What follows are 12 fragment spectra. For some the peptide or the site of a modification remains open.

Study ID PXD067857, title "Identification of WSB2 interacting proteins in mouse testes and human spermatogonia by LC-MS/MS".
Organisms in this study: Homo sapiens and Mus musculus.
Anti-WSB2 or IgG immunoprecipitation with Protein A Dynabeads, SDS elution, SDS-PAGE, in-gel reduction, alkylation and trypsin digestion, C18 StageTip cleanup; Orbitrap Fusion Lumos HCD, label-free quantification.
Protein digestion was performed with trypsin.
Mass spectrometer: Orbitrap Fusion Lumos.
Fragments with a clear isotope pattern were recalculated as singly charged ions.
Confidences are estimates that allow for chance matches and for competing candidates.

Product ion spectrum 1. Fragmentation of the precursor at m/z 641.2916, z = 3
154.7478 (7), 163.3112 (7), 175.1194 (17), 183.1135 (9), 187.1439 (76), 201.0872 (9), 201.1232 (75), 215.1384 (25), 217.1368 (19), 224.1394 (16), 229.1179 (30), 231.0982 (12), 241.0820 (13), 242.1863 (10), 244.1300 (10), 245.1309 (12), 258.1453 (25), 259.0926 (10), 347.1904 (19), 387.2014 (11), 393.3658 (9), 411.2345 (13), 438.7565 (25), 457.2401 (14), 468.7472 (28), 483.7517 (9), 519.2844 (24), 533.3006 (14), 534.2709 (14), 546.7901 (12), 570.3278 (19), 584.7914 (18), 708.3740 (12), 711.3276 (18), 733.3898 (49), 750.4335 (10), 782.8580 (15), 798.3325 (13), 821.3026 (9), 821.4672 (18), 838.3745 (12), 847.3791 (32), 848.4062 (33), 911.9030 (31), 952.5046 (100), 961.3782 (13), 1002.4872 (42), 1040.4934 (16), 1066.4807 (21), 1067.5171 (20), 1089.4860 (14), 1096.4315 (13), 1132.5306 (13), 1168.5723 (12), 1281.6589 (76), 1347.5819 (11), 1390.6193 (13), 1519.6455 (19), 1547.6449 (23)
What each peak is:
m/z 258.1453: y2
m/z 457.2401: y4
m/z 570.3278: y5
m/z 733.3898: y6
m/z 782.8580: y12^2
m/z 847.3791: y13^2
m/z 911.9030: y14^2
m/z 229.1179: b2
m/z 838.3745: y13-18^2
m/z 201.1232: a2
Sequences that fit:
* VEEEEERC(cam)QYLQAE(-h2o)K (0.65)

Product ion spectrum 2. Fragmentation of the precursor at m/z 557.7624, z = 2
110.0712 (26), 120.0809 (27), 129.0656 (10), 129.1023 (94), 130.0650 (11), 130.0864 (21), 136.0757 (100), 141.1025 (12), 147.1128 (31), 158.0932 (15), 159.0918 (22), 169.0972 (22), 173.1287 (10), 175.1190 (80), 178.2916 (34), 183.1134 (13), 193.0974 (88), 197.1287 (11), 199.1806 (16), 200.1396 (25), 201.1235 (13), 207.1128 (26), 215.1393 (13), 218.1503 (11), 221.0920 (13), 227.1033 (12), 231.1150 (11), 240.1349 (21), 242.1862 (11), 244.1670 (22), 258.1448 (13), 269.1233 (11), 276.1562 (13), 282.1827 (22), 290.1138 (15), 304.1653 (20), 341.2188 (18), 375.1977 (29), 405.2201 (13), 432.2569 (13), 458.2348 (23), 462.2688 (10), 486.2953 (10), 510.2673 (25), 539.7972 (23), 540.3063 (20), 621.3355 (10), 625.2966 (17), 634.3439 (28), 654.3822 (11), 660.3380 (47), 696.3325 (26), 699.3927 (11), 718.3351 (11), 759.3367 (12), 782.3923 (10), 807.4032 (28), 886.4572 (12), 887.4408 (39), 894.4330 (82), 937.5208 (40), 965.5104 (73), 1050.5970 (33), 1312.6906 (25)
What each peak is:
m/z 175.1190: y1
m/z 304.1653: y2
m/z 375.1977: y3
m/z 458.2348: y4
m/z 660.3380: y6
m/z 807.4032: y7
m/z 894.4330: y8
m/z 221.0920: b2
m/z 158.0932: y1-17
m/z 290.1138: b3-18
m/z 193.0974: a2
m/z 120.0809: F immonium
m/z 136.0757: Y immonium
Sequences that fit:
* GYSFTTT(-h2o)AER (0.75)
* GYSFTTTAE(-h2o)R (0.05)

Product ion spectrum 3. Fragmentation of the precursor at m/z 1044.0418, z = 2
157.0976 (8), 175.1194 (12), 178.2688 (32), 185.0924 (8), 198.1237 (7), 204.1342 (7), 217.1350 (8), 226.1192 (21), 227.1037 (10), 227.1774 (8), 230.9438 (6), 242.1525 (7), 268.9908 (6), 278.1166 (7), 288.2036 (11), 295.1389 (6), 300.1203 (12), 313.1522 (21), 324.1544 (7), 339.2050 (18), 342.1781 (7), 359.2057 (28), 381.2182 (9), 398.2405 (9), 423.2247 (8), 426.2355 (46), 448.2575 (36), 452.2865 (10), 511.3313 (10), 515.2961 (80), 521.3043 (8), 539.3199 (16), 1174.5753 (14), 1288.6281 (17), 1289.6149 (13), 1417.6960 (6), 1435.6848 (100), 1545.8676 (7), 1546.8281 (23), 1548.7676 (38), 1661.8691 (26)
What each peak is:
m/z 175.1194: y1
m/z 359.2057: y3
m/z 515.2961: y5
m/z 1435.6848: y13
m/z 1548.7676: y14
m/z 185.0924: b2
m/z 313.1522: b3
m/z 426.2355: b4
m/z 539.3199: b5
m/z 342.1781: y3-17
m/z 295.1389: b3-18
m/z 521.3043: b5-18
m/z 157.0976: a2
m/z 398.2405: a4
m/z 198.1237: PQ-28 internal
m/z 226.1192: PQ internal
m/z 227.1774: LL internal
m/z 242.1525: QL internal
m/z 278.1166: YN internal
m/z 339.2050: PQL internal
m/z 452.2865: PQLL internal
Sequences that fit:
* SPQLLIYNANSLE(me)DGVPSR (0.20)
* SPQLLIYNANSLED(me)GVPSR (0.15)

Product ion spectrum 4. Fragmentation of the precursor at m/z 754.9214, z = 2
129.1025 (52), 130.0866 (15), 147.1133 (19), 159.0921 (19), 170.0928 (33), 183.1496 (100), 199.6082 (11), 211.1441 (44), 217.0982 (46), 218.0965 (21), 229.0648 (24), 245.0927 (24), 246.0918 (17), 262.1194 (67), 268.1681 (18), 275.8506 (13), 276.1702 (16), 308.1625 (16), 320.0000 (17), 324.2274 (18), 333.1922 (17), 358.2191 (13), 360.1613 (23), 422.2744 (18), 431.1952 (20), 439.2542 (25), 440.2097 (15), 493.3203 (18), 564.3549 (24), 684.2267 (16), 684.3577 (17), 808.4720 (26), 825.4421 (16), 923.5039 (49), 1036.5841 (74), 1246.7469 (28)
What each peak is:
m/z 147.1133: y1
m/z 422.2744: y3
m/z 493.3203: y4
m/z 564.3549: y5
m/z 808.4720: y7
m/z 923.5039: y8
m/z 1036.5841: y9
m/z 1246.7469: y11
m/z 262.1194: b2
m/z 129.1025: y1-18
m/z 130.0866: y1-17
m/z 245.0927: b2-17
m/z 324.2274: PIL internal
m/z 360.1613: LDM internal
m/z 431.1952: DMLA internal
m/z 439.2542: PILD internal
Sequences that fit:
* FNPILDMLAAFKK selected as M+1 (0.99)
Elemental formula: C72H114N16O17S

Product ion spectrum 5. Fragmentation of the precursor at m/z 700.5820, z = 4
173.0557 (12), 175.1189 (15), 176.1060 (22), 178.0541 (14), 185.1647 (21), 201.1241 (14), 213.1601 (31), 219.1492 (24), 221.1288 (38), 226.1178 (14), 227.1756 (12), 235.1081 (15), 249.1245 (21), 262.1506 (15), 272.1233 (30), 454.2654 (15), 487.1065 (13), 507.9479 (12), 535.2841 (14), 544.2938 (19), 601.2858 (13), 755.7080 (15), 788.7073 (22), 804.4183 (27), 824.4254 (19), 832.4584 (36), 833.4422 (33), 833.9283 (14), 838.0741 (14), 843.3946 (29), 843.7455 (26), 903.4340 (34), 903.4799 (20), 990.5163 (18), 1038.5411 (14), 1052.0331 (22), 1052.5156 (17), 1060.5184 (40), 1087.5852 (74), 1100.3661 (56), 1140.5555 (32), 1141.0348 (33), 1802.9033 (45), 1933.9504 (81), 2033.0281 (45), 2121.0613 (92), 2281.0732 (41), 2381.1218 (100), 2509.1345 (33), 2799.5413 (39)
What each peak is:
m/z 175.1189: y1
m/z 262.1506: y2
m/z 1802.9033: y15
m/z 1933.9504: y16
m/z 2033.0281: y17
m/z 1060.5184: y18^2
m/z 1140.5555: y19^2
m/z 2381.1218: y20
m/z 843.3946: y21^3
m/z 173.0557: b2
m/z 272.1233: b3
m/z 824.4254: y14-18^2
Sequences that fit:
* GDVFTC(cam)SVMHEALHNHYT(-h2o)QKSISR (0.10)
* GDVFTC(cam)SVMHE(-h2o)ALHNHYTQKSISR (0.10)
* GDVFTC(cam)SVMHEALHNHYTQKS(-h2o)ISR (0.10)
* GDVFTC(cam)S(-h2o)VMHEALHNHYTQKSISR (0.05)

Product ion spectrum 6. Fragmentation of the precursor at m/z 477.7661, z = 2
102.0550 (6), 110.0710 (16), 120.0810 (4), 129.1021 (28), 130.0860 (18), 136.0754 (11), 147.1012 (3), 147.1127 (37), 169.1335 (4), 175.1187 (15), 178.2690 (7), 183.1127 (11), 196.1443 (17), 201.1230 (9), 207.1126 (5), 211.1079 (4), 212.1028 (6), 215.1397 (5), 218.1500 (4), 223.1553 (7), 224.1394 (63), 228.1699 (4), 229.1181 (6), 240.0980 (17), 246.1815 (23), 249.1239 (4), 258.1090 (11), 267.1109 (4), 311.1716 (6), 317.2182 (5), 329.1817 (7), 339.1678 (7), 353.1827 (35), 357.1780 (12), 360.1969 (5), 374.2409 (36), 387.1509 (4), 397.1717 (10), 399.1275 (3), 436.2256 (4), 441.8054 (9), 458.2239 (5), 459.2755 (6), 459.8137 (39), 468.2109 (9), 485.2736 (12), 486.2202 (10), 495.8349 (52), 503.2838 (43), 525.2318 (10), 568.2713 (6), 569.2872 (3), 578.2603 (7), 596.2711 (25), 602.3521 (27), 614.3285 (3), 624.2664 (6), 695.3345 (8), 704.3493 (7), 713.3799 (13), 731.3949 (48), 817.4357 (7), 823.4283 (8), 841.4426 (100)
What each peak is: none
Sequences that fit: unassigned

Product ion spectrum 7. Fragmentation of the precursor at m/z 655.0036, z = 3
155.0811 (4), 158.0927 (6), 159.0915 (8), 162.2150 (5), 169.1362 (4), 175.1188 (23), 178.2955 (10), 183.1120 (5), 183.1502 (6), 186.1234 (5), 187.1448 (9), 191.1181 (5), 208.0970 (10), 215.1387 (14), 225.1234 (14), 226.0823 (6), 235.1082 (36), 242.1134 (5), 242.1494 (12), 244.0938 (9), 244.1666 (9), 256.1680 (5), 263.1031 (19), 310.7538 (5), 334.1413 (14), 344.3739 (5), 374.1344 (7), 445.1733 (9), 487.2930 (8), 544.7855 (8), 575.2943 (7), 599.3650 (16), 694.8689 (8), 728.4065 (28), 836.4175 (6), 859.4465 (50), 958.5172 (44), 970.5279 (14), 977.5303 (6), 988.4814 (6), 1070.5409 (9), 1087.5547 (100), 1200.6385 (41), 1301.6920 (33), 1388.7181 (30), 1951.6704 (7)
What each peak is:
m/z 175.1188: y1
m/z 599.3650: y5
m/z 728.4065: y6
m/z 859.4465: y7
m/z 958.5172: y8
m/z 1087.5547: y9
m/z 1200.6385: y10
m/z 1301.6920: y11
m/z 1388.7181: y12
m/z 694.8689: y12^2
m/z 242.1494: b2
m/z 158.0927: y1-17
m/z 1070.5409: y9-17
m/z 225.1234: b2-17
m/z 186.1234: GK internal
m/z 187.1448: TI-28 internal
m/z 215.1387: TI internal
m/z 235.1082: DF-28 internal
m/z 244.0938: QD internal
m/z 263.1031: DF internal
m/z 334.1413: DFA internal
Sequences that fit:
* LQDFASTIEVMEE(-h2o)GKKR (0.70)
* LQDFASTIEVME(-h2o)EGKKR (0.10)

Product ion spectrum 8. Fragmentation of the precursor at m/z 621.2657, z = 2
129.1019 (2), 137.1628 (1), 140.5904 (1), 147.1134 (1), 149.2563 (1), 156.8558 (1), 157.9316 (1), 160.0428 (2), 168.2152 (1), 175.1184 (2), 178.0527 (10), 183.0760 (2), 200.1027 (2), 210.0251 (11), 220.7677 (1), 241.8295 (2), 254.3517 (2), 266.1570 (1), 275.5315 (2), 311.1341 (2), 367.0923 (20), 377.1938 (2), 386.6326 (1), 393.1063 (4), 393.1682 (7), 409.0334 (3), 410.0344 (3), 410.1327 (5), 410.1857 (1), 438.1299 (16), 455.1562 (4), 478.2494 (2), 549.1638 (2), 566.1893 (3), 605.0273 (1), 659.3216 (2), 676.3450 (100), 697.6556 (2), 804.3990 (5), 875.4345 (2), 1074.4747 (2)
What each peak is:
m/z 175.1184: y1
m/z 377.1938: y3
m/z 478.2494: y4
m/z 676.3450: y6
m/z 804.3990: y7
m/z 875.4345: y8
m/z 367.0923: b3
m/z 438.1299: b4
m/z 566.1893: b5
m/z 659.3216: y6-17
m/z 549.1638: b5-17
m/z 410.1327: a4
m/z 200.1027: QA internal
Sequences that fit:
* SC(triox)QAQPTTMAR (0.85)
Elemental formula: C46H80N16O20S2

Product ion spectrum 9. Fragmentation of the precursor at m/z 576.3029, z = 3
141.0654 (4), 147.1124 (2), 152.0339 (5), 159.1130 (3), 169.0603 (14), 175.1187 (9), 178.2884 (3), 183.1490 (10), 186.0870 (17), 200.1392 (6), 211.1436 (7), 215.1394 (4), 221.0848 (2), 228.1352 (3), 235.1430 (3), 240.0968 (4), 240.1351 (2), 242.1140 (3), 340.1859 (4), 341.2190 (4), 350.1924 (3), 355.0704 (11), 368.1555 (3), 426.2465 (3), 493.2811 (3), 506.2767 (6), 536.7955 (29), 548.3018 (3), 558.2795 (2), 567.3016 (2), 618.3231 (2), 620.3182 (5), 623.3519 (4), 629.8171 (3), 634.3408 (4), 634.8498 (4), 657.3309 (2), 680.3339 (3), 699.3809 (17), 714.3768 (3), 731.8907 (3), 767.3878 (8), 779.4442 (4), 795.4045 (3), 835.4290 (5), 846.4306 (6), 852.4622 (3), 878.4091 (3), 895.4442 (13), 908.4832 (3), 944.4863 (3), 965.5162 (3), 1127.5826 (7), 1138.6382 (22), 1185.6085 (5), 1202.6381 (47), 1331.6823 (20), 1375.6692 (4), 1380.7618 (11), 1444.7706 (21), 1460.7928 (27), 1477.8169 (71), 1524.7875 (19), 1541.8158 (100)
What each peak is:
m/z 175.1187: y1
m/z 426.2465: y4
m/z 878.4091: y7
m/z 1202.6381: y10
m/z 1331.6823: y11
m/z 1444.7706: y12
m/z 1541.8158: y13
m/z 835.4290: y14^2
m/z 186.0870: b2
m/z 1185.6085: y10-17
m/z 657.3309: y11-18^2
m/z 714.3768: y12-17^2
m/z 1524.7875: y13-17
m/z 169.0603: b2-17
m/z 548.3018: b10-18^2
m/z 183.1490: PL-28 internal
m/z 211.1436: PL internal
m/z 340.1859: PLE internal
Sequences that fit:
* GQPLEPKVYTM(cam)GPPR (0.65)
* GQPLEPK(cam)VYTMGPPR (0.05)

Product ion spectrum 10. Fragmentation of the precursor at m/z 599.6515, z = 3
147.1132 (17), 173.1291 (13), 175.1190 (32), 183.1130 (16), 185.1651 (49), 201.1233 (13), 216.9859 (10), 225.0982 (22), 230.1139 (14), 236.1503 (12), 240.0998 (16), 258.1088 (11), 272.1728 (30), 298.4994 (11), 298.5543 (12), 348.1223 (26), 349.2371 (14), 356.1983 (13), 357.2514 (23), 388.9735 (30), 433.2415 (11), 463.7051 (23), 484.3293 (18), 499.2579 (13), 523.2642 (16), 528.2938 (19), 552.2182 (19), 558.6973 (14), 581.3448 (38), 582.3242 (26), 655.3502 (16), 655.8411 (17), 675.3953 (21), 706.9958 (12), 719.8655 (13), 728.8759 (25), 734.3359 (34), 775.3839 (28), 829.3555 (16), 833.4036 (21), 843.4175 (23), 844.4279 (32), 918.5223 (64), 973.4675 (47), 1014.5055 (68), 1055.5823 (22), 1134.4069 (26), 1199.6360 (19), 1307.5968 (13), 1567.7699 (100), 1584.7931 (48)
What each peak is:
m/z 175.1190: y1
m/z 272.1728: y2
m/z 675.3953: y5
m/z 918.5223: y7
m/z 1055.5823: y8
m/z 528.2938: y8^2
m/z 1199.6360: y10
m/z 728.8759: y12^2
m/z 1584.7931: y13
m/z 655.3502: b6
m/z 655.8411: y11-17^2
m/z 719.8655: y12-18^2
m/z 1567.7699: y13-17
m/z 185.1651: a2
Sequences that fit:
* LVQEQGSHSK(fo)FQKPR (0.70)
* LVQEQGSHS(fo)KFQKPR (0.20)

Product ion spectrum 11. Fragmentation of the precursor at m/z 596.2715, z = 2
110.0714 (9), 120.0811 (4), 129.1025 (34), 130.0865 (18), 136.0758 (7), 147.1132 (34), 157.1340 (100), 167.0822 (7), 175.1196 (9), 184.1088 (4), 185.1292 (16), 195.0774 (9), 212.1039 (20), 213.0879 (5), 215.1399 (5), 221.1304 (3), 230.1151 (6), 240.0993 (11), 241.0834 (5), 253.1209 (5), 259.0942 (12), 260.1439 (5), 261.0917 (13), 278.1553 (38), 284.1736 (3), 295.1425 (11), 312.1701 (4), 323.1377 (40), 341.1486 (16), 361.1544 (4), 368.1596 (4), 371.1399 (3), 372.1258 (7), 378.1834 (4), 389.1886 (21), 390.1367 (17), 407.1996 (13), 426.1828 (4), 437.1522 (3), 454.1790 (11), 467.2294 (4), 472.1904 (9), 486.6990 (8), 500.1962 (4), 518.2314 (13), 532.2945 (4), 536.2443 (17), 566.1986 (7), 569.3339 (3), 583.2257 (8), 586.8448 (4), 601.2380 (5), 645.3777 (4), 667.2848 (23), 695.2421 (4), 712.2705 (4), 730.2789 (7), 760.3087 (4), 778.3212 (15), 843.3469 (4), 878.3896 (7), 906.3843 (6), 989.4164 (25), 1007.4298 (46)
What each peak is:
m/z 147.1132: y1
m/z 278.1553: y2
m/z 407.1996: y3
m/z 536.2443: y4
m/z 667.2848: y5
m/z 878.3896: y7
m/z 1007.4298: y8
m/z 185.1292: b2
m/z 129.1025: y1-18
m/z 130.0865: y1-17
m/z 260.1439: y2-18
m/z 389.1886: y3-18
m/z 518.2314: y4-18
m/z 778.3212: y6-17
m/z 989.4164: y8-18
m/z 157.1340: a2
m/z 184.1088: T(-h2o)Q-28 internal
m/z 195.0774: ET(-h2o)-18 internal
m/z 212.1039: T(-h2o)Q internal
m/z 213.0879: ET(-h2o) internal
m/z 241.0834: EE-18 internal
m/z 259.0942: EE internal
m/z 261.0917: ME internal
m/z 323.1377: ET(-h2o)Q-18 internal
m/z 341.1486: ET(-h2o)Q internal
m/z 372.1258: MEE-18 internal
m/z 390.1367: MEE internal
m/z 472.1904: ET(-h2o)QM internal
Sequences that fit:
* ALET(-h2o)QMEEMK (0.75)
* ALE(-h2o)TQMEEMK (0.10)

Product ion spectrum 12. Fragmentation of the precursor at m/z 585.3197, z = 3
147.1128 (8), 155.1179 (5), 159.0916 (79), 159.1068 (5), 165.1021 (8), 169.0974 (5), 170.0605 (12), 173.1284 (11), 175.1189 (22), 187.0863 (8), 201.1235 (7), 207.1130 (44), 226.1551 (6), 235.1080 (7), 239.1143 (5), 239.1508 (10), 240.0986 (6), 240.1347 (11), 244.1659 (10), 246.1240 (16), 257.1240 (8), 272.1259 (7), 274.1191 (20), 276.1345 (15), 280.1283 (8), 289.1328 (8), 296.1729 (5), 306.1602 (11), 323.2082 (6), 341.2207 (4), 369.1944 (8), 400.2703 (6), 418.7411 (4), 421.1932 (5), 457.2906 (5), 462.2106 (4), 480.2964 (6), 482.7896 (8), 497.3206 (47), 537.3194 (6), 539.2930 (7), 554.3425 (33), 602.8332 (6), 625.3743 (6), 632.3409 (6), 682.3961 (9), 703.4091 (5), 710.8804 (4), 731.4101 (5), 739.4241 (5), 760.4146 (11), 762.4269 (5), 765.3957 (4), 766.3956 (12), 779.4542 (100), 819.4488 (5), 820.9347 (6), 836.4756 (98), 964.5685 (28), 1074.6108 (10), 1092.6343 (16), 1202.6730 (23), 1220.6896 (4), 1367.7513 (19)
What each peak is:
m/z 175.1189: y1
m/z 457.2906: y3
m/z 554.3425: y4
m/z 682.3961: y5
m/z 739.4241: y6
m/z 836.4756: y7
m/z 418.7411: y7^2
m/z 964.5685: y8
m/z 482.7896: y8^2
m/z 1092.6343: y9
m/z 1220.6896: y10
m/z 1367.7513: y11
m/z 820.9347: y13^2
m/z 201.1235: b2
m/z 537.3194: y4-17
m/z 819.4488: y7-17
m/z 369.1944: b3-18
m/z 173.1284: a2
m/z 226.1551: KP internal
m/z 246.1240: SW-28 internal
m/z 257.1240: QQ internal
m/z 274.1191: SW internal
m/z 276.1345: FQ internal
m/z 159.0916: W immonium
Sequences that fit:
* LSWFQQKPGQPPK(cam)R (0.60)
* LSWFQQK(cam)PGQPPKR (0.05)